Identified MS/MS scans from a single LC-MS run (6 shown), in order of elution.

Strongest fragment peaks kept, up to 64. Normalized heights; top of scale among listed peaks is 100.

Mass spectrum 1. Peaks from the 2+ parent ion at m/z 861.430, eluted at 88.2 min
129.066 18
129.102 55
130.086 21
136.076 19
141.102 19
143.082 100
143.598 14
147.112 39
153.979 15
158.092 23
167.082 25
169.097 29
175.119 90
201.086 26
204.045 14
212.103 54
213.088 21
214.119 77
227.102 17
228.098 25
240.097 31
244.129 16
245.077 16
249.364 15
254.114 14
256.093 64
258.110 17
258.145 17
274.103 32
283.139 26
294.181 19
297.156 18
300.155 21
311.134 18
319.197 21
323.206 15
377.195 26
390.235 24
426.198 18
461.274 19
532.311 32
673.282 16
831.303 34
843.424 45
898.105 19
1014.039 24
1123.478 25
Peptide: AAALDEQYAEQAAATAK
Estimated probability: 90%
Also possible: none
Residues whose order the peaks leave open: L4-Q11, T15-A16
Fragment matches:
- y1-H2O+, 129.102
- y1-NH3+, 130.086
- Y immonium, 136.076
- b2+, 143.082
- y1+, 147.112
- b3+, 214.119
- internal-AAT, 244.129
- internal-ALD, 300.155
- y3+, 319.197
- y4+, 390.235
- y5+, 461.274
- y6+, 532.311
- y9-NH3+, 843.424

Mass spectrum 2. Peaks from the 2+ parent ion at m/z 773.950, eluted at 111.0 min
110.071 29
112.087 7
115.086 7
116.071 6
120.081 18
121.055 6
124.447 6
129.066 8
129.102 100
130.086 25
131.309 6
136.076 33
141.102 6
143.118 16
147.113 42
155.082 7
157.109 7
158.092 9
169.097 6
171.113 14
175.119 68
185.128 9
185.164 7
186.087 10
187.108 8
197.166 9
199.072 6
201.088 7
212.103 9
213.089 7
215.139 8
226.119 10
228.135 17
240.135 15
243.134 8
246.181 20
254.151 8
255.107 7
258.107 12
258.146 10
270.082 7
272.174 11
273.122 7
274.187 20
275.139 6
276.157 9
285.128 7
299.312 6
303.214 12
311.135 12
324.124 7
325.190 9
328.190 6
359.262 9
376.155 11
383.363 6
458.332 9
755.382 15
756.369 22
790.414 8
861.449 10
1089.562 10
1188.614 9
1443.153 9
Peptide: KYLEQAGAIDVLVK
Estimated probability: 90%
Also possible: none
Residues whose order the peaks leave open: K1-G7, I9-D10
Fragment matches:
- y1-H2O+, 129.102
- y1-NH3+, 130.086
- Y immonium, 136.076
- y1+, 147.113
- y2+, 246.181
- b2-NH3+, 275.139
- y3+, 359.262
- y4+, 458.332
- b7+, 790.414
- b8+, 861.449
- b10+, 1089.562
- b11+, 1188.614

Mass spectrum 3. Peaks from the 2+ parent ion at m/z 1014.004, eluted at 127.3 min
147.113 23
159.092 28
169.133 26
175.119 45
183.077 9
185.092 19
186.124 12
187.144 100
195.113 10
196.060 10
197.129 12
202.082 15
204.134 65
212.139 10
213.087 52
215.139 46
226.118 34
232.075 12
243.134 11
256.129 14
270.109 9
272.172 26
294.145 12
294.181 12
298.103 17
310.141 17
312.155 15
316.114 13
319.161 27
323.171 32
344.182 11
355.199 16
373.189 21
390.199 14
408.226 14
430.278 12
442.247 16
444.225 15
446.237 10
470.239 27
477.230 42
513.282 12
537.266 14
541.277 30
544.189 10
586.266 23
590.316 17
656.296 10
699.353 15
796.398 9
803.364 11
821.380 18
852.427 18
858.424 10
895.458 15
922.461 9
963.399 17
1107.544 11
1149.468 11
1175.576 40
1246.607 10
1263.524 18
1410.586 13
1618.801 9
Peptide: VPDPPQFAPSAVC(+57.02)AISADGK
Estimated probability: 99%
Also possible: none
Residues whose order the peaks leave open: V1-P2, P5-F7, P9-A11, C13-A14
Fragment matches:
- y1+, 147.113
- a2+, 169.133
- y2-H2O+, 186.124
- b2+, 197.129
- y2+, 204.134
- internal-APS, 256.129
- b3-H2O+, 294.145
- internal-PDP, 310.141
- b3+, 312.155
- y3+, 319.161
- internal-PPQ, 323.171
- internal-PSAV, 355.199
- internal-PQF, 373.189
- y4+, 390.199
- internal-PQFA, 444.225
- internal-PPQF, 470.239
- y5+, 477.230
- internal-PPQFA, 541.277
- internal-PSAVC(+57.02)A, 586.266
- y6+, 590.316
- y8-H2O+, 803.364
- y8+, 821.380
- b8+, 852.427
- y17++, 858.424
- b11+, 1107.544
- y12+, 1175.576
- y13+, 1246.607
- y16+, 1618.801

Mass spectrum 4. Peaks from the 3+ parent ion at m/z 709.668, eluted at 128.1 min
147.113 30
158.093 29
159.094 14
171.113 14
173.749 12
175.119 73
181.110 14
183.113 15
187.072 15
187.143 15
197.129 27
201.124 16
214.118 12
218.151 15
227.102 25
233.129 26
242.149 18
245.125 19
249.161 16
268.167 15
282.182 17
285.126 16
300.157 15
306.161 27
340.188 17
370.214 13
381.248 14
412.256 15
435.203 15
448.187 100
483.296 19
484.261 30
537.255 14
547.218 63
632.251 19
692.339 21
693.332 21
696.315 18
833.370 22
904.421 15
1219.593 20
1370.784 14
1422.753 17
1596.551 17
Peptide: KDSADDLYTLTAHFNEMR
Estimated probability: 90%
Also possible: none
Residues whose order the peaks leave open: K1-D6, L7-Y8, T9-T11, F14-N15
Fragment matches:
- y1-NH3+, 158.093
- y1+, 175.119
- b2-NH3+, 227.102
- y2+, 306.161
- y3+, 435.203
- b6+, 632.251
- y5+, 696.315
- y6+, 833.370
- y7+, 904.421
- y10+, 1219.593

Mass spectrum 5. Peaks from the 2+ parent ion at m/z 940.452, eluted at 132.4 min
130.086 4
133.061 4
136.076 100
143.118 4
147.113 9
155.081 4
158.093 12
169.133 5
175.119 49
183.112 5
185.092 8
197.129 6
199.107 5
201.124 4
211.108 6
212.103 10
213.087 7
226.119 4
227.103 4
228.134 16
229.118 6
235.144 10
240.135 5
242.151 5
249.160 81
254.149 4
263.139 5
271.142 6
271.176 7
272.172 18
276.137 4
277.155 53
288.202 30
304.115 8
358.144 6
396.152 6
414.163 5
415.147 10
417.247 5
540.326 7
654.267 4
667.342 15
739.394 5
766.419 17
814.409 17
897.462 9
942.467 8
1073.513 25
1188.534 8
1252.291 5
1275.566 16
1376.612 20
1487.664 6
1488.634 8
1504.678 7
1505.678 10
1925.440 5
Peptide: LYVQTSDMQFSYELR
Estimated probability: 99%
Also possible: none
Residues whose order the peaks leave open: L1-Y2, S11-Y12
Fragment matches:
- Y immonium, 136.076
- y1-NH3+, 158.093
- y1+, 175.119
- internal-VQ, 228.134
- internal-YV-CO, 235.144
- a2+, 249.160
- internal-YV, 263.139
- y2-NH3+, 271.176
- internal-QF, 276.137
- b2+, 277.155
- y2+, 288.202
- internal-TSD, 304.115
- y3+, 417.247
- y5+, 667.342
- y6+, 814.409
- y7+, 942.467
- y8+, 1073.513
- y9+, 1188.534
- y10+, 1275.566
- y11+, 1376.612
- y12-NH3+, 1487.664
- y12+, 1504.678
- y12+ iso1, 1505.678

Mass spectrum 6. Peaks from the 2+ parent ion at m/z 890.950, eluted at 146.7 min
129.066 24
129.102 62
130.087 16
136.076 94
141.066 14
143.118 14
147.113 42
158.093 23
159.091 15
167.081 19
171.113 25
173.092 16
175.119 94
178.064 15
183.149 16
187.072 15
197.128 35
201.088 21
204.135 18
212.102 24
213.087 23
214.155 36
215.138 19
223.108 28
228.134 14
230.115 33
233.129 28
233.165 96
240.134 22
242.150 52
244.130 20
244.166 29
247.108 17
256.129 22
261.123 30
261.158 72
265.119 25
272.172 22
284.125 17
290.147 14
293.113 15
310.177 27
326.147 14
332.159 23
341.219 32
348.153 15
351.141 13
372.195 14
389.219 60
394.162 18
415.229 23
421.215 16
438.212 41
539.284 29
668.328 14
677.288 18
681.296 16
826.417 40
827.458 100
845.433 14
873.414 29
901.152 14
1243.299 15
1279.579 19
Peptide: FLQIFAETYETQYK
Estimated probability: 99%
Also possible: none
Residues whose order the peaks leave open: F1-L2, F5-Y9, T11-Q12
Fragment matches:
- y1-H2O+, 129.102
- y1-NH3+, 130.087
- Y immonium, 136.076
- y1+, 147.113
- a2+, 233.165
- b2+, 261.158
- y2+, 310.177
- internal-FAE, 348.153
- b3-NH3+, 372.195
- b3+, 389.219
- internal-ETY, 394.162
- y4+, 539.284
- y5+, 668.328
- y10+, 1279.579

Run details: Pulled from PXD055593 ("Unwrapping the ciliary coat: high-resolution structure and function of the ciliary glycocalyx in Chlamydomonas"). Sample source (organism): Chlamydomonas reinhardtii. Sample details: strain: M32; genotype: wild type; material: isolated cilia. Protease for the digest: trypsin. The fragmentation method was HCD, and the measurements were made on Q Exactive HF.